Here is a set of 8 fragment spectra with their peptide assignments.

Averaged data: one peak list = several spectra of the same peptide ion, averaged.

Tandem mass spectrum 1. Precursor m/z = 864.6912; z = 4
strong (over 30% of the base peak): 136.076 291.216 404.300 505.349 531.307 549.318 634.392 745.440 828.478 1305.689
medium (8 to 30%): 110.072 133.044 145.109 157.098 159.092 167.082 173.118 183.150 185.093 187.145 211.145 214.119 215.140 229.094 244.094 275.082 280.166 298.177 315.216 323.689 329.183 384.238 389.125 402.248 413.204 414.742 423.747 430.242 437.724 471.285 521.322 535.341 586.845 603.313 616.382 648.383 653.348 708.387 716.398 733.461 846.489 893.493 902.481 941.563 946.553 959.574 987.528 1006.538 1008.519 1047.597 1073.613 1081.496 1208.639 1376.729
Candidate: (itraq4)-GISFPVTINVNEIC(cam)NNYAPSLDC(cam)VETIK(itraq4), very strong, 99%
Monoisotopic mass: 3454.7356 Da | Cleavages seen: 17 of 27 | Order not fixed by the main ion series: G1-I2, P5-V6, V10-Y17, S20-L21
What each peak is:
m/z 291.216: y1
m/z 549.318: b4
m/z 136.076: immonium Y
m/z 531.307: b4-H2O
m/z 1305.689: y10
m/z 745.440: b6
m/z 634.392: y4
m/z 505.349: y3
m/z 828.478: b7-H2O
m/z 404.300: y2
m/z 846.489: b7
m/z 413.204: internal-PSLD
m/z 653.348: y10++
m/z 402.248: b3
m/z 1008.519: y7
m/z 280.166: internal-PVT-H2O
m/z 893.493: y6
m/z 521.322: a4
m/z 384.238: b3-H2O
m/z 733.461: y5
m/z 244.094: internal-NE
m/z 1073.613: b9
m/z 389.125: internal-C(cam)NN
m/z 185.093: internal-PS
m/z 616.382: y4-H2O
m/z 941.563: b8-H2O
m/z 315.216: b2
m/z 133.044: immonium C(cam)
m/z 329.183: internal-TIN
m/z 187.145: internal-TI-CO
m/z 215.140: internal-TI
m/z 145.109: cleaved tag
m/z 229.094: internal-NN
m/z 167.082: internal-PS-H2O
m/z 298.177: internal-PVT
m/z 1208.639: y9
m/z 275.082: internal-C(cam)N
m/z 959.574: b8
m/z 214.119: internal-NV
m/z 1376.729: y11
m/z 157.098: internal-PS-CO

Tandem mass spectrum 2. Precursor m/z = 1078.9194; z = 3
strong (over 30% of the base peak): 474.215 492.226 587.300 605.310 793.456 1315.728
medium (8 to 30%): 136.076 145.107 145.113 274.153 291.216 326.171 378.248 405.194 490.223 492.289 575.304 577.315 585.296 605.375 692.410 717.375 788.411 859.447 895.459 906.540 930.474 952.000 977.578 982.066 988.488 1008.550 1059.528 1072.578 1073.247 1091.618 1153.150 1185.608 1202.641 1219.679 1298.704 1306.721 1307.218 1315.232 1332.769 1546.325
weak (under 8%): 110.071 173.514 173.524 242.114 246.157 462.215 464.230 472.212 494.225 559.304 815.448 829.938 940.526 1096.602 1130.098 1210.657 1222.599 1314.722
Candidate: (itraq4)-EMSIPIDLNDK(itraq4)NMLIQNAITSLNSK(itraq4), very strong, 99%
Monoisotopic mass: 3233.7365 Da | Cleavages seen: 21 of 24 | Order not fixed by the main ion series: P5-I6, N9-D10, K11-N12
What each peak is:
m/z 492.226: b3
m/z 587.300: b4-H2O
m/z 474.215: b3-H2O
m/z 605.310: b4
m/z 793.456: y6
m/z 492.289: y3
m/z 378.248: y2
m/z 577.315: a4
m/z 274.153: b1
m/z 291.216: y1
m/z 692.410: y5
m/z 405.194: b2
m/z 982.066: y15++
m/z 952.000: b14++
m/z 906.540: y7
m/z 1091.618: y9
m/z 1219.679: y10
m/z 145.107: cleaved tag
m/z 1153.150: y18++
m/z 895.459: b13++
m/z 977.578: y8
m/z 1073.247: prec-NH3+++
m/z 930.474: b7
m/z 605.375: y4
m/z 1008.550: b15++
m/z 1072.578: b16++
m/z 1332.769: y11
m/z 326.171: internal-PID
m/z 829.938: b12++
m/z 1096.602: y17++
m/z 246.157: a1
m/z 464.230: a3
m/z 1210.657: y19++
m/z 815.448: b6

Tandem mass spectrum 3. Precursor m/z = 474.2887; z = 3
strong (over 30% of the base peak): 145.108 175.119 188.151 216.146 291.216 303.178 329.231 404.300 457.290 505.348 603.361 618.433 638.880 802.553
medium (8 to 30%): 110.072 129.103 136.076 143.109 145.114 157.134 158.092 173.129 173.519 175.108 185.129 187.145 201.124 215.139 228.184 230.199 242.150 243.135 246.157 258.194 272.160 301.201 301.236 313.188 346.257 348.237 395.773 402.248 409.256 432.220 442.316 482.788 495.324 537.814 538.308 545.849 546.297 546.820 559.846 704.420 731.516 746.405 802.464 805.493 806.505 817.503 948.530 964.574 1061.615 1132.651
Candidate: (itraq4)-ALQFLK(itraq4)EQR, very strong, 99%
Monoisotopic mass: 1419.8442 Da | Cleavages seen: 8 of 8 | Order not fixed by the main ion series: none
What each peak is:
m/z 303.178: y2
m/z 145.108: cleaved tag
m/z 175.119: y1
m/z 216.146: b1
m/z 603.361: y8++
m/z 457.290: b3
m/z 329.231: b2
m/z 188.151: a1
m/z 559.846: b7++
m/z 546.820: y7++
m/z 538.308: y7-NH3++
m/z 964.574: y6
m/z 704.420: y4
m/z 495.324: b6++
m/z 482.788: y6++
m/z 817.503: y5
m/z 432.220: y3
m/z 409.256: y5++
m/z 301.236: a2
m/z 158.092: y1-NH3
m/z 537.814: y7-H2O++

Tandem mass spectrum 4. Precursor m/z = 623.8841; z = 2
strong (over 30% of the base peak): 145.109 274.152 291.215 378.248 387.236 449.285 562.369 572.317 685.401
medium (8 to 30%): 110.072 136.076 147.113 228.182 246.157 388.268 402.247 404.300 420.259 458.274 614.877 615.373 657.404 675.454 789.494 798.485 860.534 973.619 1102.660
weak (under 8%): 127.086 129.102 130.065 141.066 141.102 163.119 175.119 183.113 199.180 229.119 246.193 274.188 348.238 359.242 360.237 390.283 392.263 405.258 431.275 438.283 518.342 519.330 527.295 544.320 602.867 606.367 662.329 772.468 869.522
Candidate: (itraq4)-ELANLLASK(itraq4), very strong, 99%
Monoisotopic mass: 1245.7536 Da | Cleavages seen: 8 of 8 | Order not fixed by the main ion series: none
What each peak is:
m/z 291.215: y1
m/z 449.285: y3
m/z 378.248: y2
m/z 572.317: b4
m/z 562.369: y4
m/z 145.109: cleaved tag
m/z 685.401: b5
m/z 274.152: b1
m/z 387.236: b2
m/z 615.373: prec-NH3++
m/z 458.274: b3
m/z 789.494: y6
m/z 860.534: y7
m/z 675.454: y5
m/z 246.157: a1
m/z 614.877: prec-H2O++
m/z 973.619: y8
m/z 798.485: b6
m/z 657.404: a5
m/z 869.522: b7
m/z 359.242: a2
m/z 544.320: a4
m/z 772.468: y6-NH3
m/z 431.275: y3-H2O
m/z 360.237: y2-H2O
m/z 274.188: y1-NH3

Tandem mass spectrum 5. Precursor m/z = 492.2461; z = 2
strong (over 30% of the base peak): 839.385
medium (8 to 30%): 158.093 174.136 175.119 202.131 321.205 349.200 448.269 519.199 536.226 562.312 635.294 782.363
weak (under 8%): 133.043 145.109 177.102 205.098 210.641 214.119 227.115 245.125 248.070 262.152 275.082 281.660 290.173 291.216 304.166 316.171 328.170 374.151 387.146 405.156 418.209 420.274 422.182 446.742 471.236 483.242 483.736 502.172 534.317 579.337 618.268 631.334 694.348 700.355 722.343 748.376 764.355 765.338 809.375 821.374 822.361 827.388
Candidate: (itraq4)-GFVNC(cam)SR, very strong, 99%
Monoisotopic mass: 982.4776 Da | Cleavages seen: 6 of 6 | Order not fixed by the main ion series: none
What each peak is:
m/z 782.363: y6
m/z 349.200: b2
m/z 202.131: b1
m/z 536.226: y4
m/z 635.294: y5
m/z 175.119: y1
m/z 448.269: b3
m/z 562.312: b4
m/z 174.136: a1
m/z 321.205: a2
m/z 519.199: y4-NH3
m/z 158.093: y1-NH3
m/z 420.274: a3
m/z 405.156: y3-NH3
m/z 483.736: prec-NH3++
m/z 275.082: internal-NC(cam)
m/z 245.125: y2-NH3
m/z 422.182: y3
m/z 262.152: y2
m/z 483.242: prec-H2O++
m/z 145.109: cleaved tag
m/z 722.343: b5
m/z 694.348: a5
m/z 809.375: b6
m/z 618.268: y5-NH3
m/z 248.070: internal-C(cam)S
m/z 214.119: internal-VN
m/z 534.317: a4
m/z 133.043: immonium C(cam)
m/z 765.338: y6-NH3
m/z 374.151: internal-VNC(cam)
m/z 764.355: y6-H2O

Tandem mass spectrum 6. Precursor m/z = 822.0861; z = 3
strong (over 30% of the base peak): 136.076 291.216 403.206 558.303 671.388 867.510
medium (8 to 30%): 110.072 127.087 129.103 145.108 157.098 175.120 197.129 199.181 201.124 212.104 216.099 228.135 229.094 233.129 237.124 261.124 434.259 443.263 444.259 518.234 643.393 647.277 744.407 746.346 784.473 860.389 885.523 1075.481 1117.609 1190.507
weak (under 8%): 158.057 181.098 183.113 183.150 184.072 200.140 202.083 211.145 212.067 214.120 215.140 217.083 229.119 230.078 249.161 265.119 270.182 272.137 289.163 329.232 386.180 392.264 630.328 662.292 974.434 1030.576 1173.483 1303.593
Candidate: (itraq4)-ALDNILTYLIDTNNVEDNNR, very strong, 99%
Monoisotopic mass: 2463.2363 Da | Cleavages seen: 17 of 19 | Order not fixed by the main ion series: A1-L2, Y8-L9
What each peak is:
m/z 136.076: immonium Y
m/z 558.303: b4
m/z 671.388: b5
m/z 867.510: b7-H2O
m/z 403.206: y3
m/z 444.259: b3
m/z 175.120: y1
m/z 647.277: y5
m/z 784.473: b6
m/z 518.234: y4
m/z 197.129: internal-LT-H2O
m/z 1190.507: y10
m/z 643.393: a5
m/z 1075.481: y9
m/z 145.108: cleaved tag
m/z 885.523: b7
m/z 229.094: internal-NN
m/z 746.346: y6
m/z 216.099: internal-TN
m/z 228.135: internal-NI
m/z 201.124: internal-LD-CO
m/z 860.389: y7
m/z 237.124: internal-TY-CO
m/z 974.434: y8
m/z 386.180: y3-NH3
m/z 229.119: internal-LD
m/z 1303.593: y11
m/z 289.163: y2
m/z 1030.576: b8-H2O
m/z 265.119: internal-TY
m/z 1173.483: y10-NH3
m/z 329.232: b2
m/z 215.140: internal-LT
m/z 217.083: internal-DT
m/z 272.137: y2-NH3
m/z 214.120: internal-NV
m/z 202.083: internal-DN-CO
m/z 200.140: internal-NI-CO
m/z 230.078: internal-DN

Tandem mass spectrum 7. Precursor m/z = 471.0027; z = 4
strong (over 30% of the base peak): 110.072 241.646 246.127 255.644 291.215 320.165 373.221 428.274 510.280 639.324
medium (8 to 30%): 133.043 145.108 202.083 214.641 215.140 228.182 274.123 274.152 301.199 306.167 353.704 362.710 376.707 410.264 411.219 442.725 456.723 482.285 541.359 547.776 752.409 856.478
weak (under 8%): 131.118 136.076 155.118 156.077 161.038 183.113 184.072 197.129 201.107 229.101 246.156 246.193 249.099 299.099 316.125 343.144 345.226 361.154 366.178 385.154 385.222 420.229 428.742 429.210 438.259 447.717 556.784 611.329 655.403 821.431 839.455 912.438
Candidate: (itraq4)-EVHEIC(cam)ISNNIHK(itraq4), very strong, 99%
Monoisotopic mass: 1879.9818 Da | Cleavages seen: 12 of 12 | Order not fixed by the main ion series: none
What each peak is:
m/z 291.215: y1
m/z 428.274: y2
m/z 110.072: immonium H
m/z 246.127: internal-IC(cam)-CO
m/z 320.165: b4++
m/z 373.221: b2
m/z 510.280: b3
m/z 255.644: b3++
m/z 639.324: b4
m/z 456.723: b6++
m/z 274.152: b1
m/z 214.641: y2++
m/z 133.043: immonium C(cam)
m/z 482.285: a3
m/z 376.707: b5++
m/z 145.108: cleaved tag
m/z 752.409: b5
m/z 274.123: internal-IC(cam)
m/z 202.083: internal-SN
m/z 410.264: y2-H2O
m/z 215.140: y2++ 13C
m/z 856.478: y6
m/z 541.359: y3
m/z 547.776: b8-H2O++
m/z 316.125: internal-SNN
m/z 428.742: y6++
m/z 246.156: a1
m/z 343.144: internal-C(cam)IS-H2O
m/z 447.717: b6-H2O++
m/z 345.226: a2
m/z 366.178: internal-VHE
m/z 611.329: a4
m/z 655.403: y4
m/z 385.222: y5++
m/z 912.438: b6
m/z 361.154: internal-C(cam)IS
m/z 420.229: y6-NH3++
m/z 839.455: y6-NH3
m/z 556.784: b8++
m/z 429.210: internal-ISNN
m/z 184.072: internal-SN-H2O

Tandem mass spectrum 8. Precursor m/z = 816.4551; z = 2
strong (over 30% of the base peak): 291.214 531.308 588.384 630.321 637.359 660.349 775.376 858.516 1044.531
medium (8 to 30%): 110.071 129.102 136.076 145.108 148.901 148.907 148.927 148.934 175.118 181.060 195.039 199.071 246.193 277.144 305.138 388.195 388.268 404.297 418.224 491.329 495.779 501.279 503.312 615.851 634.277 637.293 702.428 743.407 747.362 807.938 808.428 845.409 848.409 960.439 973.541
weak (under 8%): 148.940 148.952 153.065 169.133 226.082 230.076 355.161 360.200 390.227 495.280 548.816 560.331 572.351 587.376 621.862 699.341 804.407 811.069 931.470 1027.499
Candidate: (itraq4)-C(cam)LLENGVNPSIK(itraq4), very strong, 99%
Monoisotopic mass: 1630.8956 Da | Cleavages seen: 10 of 11 | Order not fixed by the main ion series: G6-V7
What each peak is:
m/z 588.384: y4
m/z 291.214: y1
m/z 660.349: b4
m/z 858.516: y7
m/z 531.308: b3
m/z 1044.531: b8
m/z 404.297: y2
m/z 145.108: cleaved tag
m/z 305.138: b1
m/z 418.224: b2
m/z 702.428: y5
m/z 277.144: a1
m/z 503.312: a3
m/z 808.428: prec-NH3++ 13C
m/z 807.938: prec-NH3++
m/z 491.329: y3
m/z 390.227: a2
m/z 1027.499: b8-NH3

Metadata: Biological source: Plasmodium falciparum. Dissociation method: HCD.